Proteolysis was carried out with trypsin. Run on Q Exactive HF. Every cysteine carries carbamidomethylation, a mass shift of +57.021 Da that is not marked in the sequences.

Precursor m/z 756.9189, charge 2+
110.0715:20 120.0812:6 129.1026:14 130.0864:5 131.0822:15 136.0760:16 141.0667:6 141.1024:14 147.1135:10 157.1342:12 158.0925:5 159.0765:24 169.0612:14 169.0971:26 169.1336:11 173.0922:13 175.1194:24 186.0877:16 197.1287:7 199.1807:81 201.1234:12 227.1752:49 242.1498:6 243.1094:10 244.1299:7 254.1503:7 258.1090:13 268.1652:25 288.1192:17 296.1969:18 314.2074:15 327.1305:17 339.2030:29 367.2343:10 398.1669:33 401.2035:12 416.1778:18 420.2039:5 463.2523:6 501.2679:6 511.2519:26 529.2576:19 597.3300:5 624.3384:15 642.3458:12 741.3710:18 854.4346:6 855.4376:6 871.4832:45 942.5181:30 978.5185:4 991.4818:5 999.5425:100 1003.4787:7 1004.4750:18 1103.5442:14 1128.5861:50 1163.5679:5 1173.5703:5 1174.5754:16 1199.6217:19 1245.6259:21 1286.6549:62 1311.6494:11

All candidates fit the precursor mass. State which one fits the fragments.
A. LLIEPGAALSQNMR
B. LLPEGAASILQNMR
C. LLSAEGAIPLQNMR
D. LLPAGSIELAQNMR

Best fit: C
Matched ions (b and y): 5 for A, 4 for B, 11 for C and 4 for D.

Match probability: 0.90
Assignments: internal SA-CO (131.08), internal SA-H2O (141.07), y1-NH3 (158.09), internal SA (159.08), y1 (175.12), a2 (199.18), internal LS (201.12), b2 (227.18), internal LQ (242.15), internal QN (243.11), internal AEG (258.11), internal SAE (288.12), b3-H2O (296.20), b3 (314.21), internal PLQ (339.20), b4-H2O (367.23), internal LSAE (401.20), y3 (420.20), y8-NH3^2 (463.25), b7-H2O (624.34), b7 (642.35), y6-NH3 (741.37), y7 (871.48), y8 (942.52), y9 (999.54), y10 (1128.59), y11 (1199.62), y12 (1286.65)